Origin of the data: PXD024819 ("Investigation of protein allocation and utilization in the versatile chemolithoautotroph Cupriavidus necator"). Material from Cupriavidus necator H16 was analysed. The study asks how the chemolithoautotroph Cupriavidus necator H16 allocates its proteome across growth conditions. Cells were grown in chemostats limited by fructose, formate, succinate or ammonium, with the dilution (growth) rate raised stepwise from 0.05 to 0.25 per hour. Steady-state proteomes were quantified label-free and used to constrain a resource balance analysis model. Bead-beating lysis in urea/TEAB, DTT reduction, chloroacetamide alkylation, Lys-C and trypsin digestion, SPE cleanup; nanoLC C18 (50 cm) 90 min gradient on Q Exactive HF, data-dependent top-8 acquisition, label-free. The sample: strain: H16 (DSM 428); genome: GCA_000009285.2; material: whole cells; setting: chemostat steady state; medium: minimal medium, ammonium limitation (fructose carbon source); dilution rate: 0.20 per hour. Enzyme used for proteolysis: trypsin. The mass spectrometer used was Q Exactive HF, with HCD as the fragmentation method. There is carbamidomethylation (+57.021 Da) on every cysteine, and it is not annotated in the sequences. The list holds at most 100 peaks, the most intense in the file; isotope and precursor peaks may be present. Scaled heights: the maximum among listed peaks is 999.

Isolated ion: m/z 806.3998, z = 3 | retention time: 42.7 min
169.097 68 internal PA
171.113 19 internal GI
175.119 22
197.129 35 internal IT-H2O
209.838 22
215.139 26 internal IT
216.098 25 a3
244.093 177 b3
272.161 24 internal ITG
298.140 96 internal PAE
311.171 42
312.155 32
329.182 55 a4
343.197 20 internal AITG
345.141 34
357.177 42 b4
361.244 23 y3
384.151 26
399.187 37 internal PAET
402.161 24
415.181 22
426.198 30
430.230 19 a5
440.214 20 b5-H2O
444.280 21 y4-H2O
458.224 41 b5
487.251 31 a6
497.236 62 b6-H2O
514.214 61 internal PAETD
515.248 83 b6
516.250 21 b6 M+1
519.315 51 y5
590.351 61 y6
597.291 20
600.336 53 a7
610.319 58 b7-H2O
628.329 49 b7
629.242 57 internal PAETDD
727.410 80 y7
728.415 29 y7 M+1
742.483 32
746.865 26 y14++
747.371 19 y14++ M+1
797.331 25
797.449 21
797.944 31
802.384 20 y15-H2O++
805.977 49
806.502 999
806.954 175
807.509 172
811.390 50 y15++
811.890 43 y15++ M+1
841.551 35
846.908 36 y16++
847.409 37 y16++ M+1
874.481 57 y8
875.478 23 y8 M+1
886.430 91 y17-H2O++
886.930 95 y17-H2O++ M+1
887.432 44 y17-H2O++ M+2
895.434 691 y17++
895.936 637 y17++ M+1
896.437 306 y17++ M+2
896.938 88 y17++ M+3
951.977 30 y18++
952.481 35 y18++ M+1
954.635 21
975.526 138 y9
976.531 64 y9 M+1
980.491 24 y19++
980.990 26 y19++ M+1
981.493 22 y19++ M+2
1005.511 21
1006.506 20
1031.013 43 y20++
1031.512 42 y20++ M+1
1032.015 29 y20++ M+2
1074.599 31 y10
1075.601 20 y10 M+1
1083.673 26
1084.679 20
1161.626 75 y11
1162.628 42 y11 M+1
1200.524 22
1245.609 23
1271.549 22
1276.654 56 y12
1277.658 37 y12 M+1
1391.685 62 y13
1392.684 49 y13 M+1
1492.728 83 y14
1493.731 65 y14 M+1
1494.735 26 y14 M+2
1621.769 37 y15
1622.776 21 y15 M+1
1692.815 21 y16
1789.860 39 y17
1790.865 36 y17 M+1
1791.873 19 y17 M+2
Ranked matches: {"GDAITGIPAETDDSVTFHAGTTLK": "99%"}
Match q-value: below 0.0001
Taxon: Cupriavidus necator
Neutral mass: 2416.178 Da
Order not shown by the fragments: G1-A3, G20-T21, T22-K24